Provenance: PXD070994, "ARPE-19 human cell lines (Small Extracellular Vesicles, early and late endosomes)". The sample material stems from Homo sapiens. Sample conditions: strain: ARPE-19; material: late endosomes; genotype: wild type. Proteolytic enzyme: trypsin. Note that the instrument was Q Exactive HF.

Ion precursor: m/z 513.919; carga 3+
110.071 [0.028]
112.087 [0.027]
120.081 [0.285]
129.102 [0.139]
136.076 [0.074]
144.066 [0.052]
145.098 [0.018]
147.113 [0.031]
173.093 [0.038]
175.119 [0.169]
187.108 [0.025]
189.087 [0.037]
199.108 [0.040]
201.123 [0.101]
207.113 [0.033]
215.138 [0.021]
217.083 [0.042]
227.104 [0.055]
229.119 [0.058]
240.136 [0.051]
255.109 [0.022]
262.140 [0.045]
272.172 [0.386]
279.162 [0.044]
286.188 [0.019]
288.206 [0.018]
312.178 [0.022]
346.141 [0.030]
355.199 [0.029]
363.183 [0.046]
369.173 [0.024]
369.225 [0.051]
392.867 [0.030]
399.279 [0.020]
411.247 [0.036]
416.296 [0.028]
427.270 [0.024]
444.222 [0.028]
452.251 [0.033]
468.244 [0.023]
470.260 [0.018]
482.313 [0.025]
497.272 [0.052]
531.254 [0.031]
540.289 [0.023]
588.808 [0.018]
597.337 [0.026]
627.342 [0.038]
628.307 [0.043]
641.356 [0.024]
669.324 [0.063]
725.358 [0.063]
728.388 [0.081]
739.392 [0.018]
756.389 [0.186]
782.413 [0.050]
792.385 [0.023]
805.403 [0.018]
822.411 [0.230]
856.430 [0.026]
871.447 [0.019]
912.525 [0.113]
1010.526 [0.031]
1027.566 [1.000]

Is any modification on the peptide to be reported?
None.

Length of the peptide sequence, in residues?
Length: 14 residues.

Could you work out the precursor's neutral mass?
With 1.00728 as the proton mass, (m/z − 1.00728) × 3 = 1538.735 Da.

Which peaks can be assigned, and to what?
175.119 = y1, 444.222 = y4, 531.254 = y5, 628.307 = y6, 725.358 = y7, 363.183 = y7(2+), 822.411 = y8, 588.808 = y11(2+), 217.083 = b2, 346.141 = b3-18, 189.087 = a2, 355.199 = PEK internal, 452.251 = PEKP internal, 112.087 = immonium R-17, 120.081 = immonium F

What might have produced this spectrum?
DTFPEKPPPSPGDR [99%]

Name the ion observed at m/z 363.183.
m/z 363.183 represents y7(2+), namely the last 7 residues (PPSPGDR), charge 2+.

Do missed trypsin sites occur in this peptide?
No.

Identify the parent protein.
Solute carrier family 2, facilitated glucose transporter member 6 (SLC2A6, Q9UGQ3), residues 14 to 27.

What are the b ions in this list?
b2.